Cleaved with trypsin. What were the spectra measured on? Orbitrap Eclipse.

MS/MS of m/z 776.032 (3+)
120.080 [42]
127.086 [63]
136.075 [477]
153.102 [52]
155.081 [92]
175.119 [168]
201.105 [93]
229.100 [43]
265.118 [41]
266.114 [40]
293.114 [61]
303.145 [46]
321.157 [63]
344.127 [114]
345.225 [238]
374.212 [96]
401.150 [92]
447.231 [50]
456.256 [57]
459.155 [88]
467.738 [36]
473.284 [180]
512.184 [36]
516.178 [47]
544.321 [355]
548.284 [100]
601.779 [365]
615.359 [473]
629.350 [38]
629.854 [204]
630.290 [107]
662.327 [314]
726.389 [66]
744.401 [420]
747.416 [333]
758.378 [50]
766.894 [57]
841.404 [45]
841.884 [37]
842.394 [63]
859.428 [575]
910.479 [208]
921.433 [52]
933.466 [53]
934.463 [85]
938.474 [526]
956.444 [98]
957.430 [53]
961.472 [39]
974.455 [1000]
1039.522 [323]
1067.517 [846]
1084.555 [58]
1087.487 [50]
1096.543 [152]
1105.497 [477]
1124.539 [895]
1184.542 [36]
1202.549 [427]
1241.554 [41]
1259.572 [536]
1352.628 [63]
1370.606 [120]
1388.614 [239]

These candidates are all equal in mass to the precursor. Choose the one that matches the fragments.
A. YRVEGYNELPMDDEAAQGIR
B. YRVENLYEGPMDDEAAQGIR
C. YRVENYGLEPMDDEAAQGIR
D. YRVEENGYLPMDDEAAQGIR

Which one? B, YRVENLYEGPMDDEAAQGIR.

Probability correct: 99%
Peak labels:
175.119,y1
345.225,y3
473.284,y4
544.321,y5
615.359,y6
744.401,y7
859.428,y8
974.455,y9
1105.497,y10
1202.549,y11
601.779,y11++
1259.572,y12
630.290,y12++
1388.614,y13
548.284,b4
662.327,b5
938.474,b7
1067.517,b8
1124.539,b9
1352.628,b11
456.256,y4-NH3
726.389,y7-H2O
842.394,y8-NH3
956.444,y9-H2O
957.430,y9-NH3
1087.487,y10-H2O
1184.542,y11-H2O
1241.554,y12-H2O
1370.606,y13-H2O
303.145,b2-NH3
758.378,b6-NH3
910.479,a7
1039.522,a8
1096.543,a9
127.086,internal GP-CO
155.081,internal GP
201.105,internal PM-CO
229.100,internal PM
265.118,internal YE-CO
293.114,internal YE
344.127,internal PMD
401.150,internal GPMD
459.155,internal PMDD
136.075,immonium Y